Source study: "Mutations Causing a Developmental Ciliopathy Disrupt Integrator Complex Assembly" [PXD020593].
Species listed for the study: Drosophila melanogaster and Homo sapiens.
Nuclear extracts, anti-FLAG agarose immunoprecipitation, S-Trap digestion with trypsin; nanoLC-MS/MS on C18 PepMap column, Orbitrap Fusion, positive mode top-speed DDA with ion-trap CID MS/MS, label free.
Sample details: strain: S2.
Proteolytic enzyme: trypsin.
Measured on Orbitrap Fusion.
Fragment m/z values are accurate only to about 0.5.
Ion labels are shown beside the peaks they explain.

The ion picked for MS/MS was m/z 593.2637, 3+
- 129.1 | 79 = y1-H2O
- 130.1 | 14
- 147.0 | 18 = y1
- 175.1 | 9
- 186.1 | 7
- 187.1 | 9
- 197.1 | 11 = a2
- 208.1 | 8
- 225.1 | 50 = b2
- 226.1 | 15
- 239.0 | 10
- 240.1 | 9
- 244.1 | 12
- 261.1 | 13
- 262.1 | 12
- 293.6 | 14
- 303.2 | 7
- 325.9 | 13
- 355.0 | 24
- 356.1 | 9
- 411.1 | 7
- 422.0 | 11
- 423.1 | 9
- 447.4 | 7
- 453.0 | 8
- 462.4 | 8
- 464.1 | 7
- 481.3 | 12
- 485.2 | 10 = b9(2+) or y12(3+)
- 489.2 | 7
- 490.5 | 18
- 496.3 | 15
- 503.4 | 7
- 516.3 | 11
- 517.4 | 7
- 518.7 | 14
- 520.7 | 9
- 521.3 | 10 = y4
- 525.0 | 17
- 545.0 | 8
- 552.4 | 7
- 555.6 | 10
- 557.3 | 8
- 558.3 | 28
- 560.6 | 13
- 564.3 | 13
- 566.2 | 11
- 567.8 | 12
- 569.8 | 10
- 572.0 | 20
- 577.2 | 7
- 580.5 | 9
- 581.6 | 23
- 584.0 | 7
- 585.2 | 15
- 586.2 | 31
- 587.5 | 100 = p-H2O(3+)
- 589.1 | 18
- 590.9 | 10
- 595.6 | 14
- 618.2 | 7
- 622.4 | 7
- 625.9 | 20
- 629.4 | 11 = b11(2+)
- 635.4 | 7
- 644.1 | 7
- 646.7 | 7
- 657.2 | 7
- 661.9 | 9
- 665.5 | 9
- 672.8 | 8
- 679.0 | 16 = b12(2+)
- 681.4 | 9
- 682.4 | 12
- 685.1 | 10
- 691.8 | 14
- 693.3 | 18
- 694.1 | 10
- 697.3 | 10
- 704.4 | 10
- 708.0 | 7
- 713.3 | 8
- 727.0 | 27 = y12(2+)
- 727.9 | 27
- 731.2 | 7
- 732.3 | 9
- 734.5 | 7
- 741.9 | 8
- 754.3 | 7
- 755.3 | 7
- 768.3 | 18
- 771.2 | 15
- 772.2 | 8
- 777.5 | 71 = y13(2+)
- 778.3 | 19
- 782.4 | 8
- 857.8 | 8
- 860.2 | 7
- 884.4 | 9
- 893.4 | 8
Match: SHTGERPFGC[Carbamidomethyl]QVC[Carbamidomethyl]DK
Match probability: 99%
Modified residues: carbamidomethylation on C10 and carbamidomethylation on C13
Chemical formula: C72H112N24O25S2
Theoretical neutral mass: 1776.7672 Da
Precursor error: +1.2 ppm
Matched intensity: 29%
Cleavages seen: 5 of 14
From protein: LD35215p (Dmel\CG2129, Q9W3J4)
Protein's organism: Drosophila melanogaster
Order not shown by the fragments: S1-H2, G4-Q11, C13-D14